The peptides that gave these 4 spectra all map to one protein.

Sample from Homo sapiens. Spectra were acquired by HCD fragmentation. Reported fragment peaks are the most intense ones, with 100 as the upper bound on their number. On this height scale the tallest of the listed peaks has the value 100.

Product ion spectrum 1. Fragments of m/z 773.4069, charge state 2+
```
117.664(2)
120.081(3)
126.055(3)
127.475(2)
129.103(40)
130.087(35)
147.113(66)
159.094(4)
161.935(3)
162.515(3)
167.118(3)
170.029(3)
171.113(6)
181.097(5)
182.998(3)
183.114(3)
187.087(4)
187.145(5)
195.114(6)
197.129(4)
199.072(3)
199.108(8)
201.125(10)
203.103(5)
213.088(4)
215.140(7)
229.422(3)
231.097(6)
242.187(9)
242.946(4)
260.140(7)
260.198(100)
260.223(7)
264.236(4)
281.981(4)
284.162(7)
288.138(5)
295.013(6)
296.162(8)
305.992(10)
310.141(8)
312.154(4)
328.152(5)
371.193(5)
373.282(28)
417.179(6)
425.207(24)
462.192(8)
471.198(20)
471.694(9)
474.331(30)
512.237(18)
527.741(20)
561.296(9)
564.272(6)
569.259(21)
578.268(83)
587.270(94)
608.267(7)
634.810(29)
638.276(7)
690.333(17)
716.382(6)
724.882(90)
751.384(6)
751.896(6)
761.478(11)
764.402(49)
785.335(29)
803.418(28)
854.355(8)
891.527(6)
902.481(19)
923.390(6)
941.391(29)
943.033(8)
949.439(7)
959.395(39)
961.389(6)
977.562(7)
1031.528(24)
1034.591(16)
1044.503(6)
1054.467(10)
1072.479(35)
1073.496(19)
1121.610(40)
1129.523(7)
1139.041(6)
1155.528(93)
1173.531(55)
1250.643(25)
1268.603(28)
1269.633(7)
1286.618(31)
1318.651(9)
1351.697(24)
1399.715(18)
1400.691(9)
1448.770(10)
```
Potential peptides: {"PPTESGSESSITILK": "confident, 99%"}
Peak assignments: y1-H2O 129.103, y1-NH3 130.087, y1 147.113, a2 167.118, int. PT-CO 171.113, int. PT-H2O 181.097, int. SI-H2O 183.114, int. IT-CO 187.145, b2 195.114, int. IT-H2O 197.129, int. PT 199.108, int. SI 201.125, int. TE-CO 203.103, int. TE-H2O 213.088, int. IT 215.140, int. TE 231.097, y2-H2O 242.187, y2 260.198, b3 296.162, int. PTE-H2O 310.141, int. PTE 328.152, y3 373.282, b4 425.207, y4 474.331, b5 512.237, b6 569.259, b7-H2O 638.276, y14²⁺ 724.882, y7 761.478, precursor-H2O²⁺ 764.402, b8 785.335, b9-H2O 854.355, b10-H2O 941.391, b10 959.395, y9 977.562, b11-H2O 1054.467, b11 1072.479, y11 1121.610, b12-H2O 1155.528, b12 1173.531, y12 1250.643, b13-H2O 1268.603, b13 1286.618, y13 1351.697, b14 1399.715, y14 1448.770

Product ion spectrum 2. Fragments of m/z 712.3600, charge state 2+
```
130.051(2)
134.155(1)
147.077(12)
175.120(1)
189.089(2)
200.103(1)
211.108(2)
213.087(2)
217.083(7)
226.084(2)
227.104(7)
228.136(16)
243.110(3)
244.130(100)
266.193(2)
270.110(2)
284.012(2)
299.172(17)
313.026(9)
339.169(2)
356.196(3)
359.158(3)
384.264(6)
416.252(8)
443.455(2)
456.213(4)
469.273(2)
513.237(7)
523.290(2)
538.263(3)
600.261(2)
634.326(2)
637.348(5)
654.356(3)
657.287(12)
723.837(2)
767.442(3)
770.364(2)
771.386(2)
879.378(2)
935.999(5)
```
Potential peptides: {"VQAINQLGSGPDPQ": "fairly confident, 90%"}
Peak assignments: y1-NH3 130.051, y1 147.077, int. QA 200.103, b2-NH3 211.108, int. PD 213.087, y2-NH3 227.104, b2 228.136, int. NQ 243.110, y2 244.130, int. GPD 270.110, b3 299.172, int. INQ 356.196, y3 359.158, y4 456.213, y5 513.237, y6 600.261, b6 654.356, y7 657.287, b7 767.442, y8 770.364

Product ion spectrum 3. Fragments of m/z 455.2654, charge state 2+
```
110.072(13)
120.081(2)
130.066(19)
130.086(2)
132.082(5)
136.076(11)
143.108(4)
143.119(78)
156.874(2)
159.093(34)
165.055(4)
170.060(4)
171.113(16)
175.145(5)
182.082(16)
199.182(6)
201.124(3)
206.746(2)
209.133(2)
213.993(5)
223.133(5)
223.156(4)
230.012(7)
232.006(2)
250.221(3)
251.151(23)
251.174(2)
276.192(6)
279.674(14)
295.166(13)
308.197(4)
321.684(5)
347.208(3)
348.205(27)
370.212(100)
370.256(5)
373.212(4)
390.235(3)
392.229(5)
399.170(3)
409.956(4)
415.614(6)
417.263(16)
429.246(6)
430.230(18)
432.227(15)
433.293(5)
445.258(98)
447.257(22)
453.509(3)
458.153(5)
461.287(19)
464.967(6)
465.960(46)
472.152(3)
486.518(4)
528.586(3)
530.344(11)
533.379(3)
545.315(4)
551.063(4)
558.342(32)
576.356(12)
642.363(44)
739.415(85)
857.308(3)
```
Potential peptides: {"GLPPLHIY": "confident, 99%"}
Peak assignments: immonium H 110.072, immonium Y 136.076, a2 143.119, b2 171.113, y1 182.082, int. LH-CO 223.156, int. LH 251.151, y2 295.166, int. LPP 308.197, y5²⁺ 321.684, b4-H2O 347.208, int. PLH 348.205, y6²⁺ 370.212, y3 432.227, int. PPLH 445.258, int. PLHI 461.287, y4 545.315, int. PPLHI 558.342, y5 642.363, y6 739.415

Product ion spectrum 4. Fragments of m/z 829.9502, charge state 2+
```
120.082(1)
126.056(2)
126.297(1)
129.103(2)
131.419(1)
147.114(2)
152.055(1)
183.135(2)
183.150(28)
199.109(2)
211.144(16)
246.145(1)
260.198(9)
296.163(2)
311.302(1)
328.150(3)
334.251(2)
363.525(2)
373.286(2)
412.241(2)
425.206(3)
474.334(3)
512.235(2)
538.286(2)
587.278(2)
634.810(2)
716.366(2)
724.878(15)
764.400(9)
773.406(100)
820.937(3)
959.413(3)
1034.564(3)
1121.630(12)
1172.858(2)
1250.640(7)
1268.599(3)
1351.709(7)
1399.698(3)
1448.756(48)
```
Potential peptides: {"LPPTESGSESSITILK": "confident, 99%"}
Peak assignments: y1-H2O 129.103, y1 147.114, a2 183.150, int. PT 199.109, b2 211.144, y2 260.198, int. PPT 296.163, int. PTE 328.150, y3 373.286, int. PPTE 425.206, y4 474.334, int. PPTES 512.235, b5 538.286, y14-NH3²⁺ 716.366, y14²⁺ 724.878, y15-H2O²⁺ 764.400, y15²⁺ 773.406, precursor-H2O²⁺ 820.937, y10 1034.564, y12 1250.640, b13-H2O 1268.599, y13 1351.709, b14 1399.698, y14 1448.756

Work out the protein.
Neural cell adhesion molecule L1-like protein (CHL1, O00533).

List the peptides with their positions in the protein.
GLPPLHIY (158-165), LPPTESGSESSITILK (239-254), PPTESGSESSITILK (240-254), VQAINQLGSGPDPQ (785-798).

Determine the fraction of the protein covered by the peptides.
Coverage = 38/1208 residues = 3%.